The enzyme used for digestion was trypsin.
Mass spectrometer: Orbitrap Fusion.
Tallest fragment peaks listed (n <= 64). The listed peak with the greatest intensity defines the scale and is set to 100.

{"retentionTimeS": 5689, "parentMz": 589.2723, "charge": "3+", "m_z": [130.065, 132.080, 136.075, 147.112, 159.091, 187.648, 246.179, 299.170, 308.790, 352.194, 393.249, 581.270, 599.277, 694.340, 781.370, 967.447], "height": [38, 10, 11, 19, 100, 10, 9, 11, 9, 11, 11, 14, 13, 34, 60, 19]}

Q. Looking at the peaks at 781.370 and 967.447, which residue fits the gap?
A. The two peaks differ by 186.077; this matches tryptophan (W), residue mass 186.079.

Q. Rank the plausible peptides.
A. QGLANDAEWSGEDFVK
P(correct): 99%

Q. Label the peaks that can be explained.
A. 147.112 [y1], 159.091 [imm W], 246.179 [y2], 299.170 [b3], 352.194 [b4-H2O], 393.249 [y3], 581.270 [b6-H2O], 599.277 [b6], 694.340 [y6], 781.370 [y7], 967.447 [y8]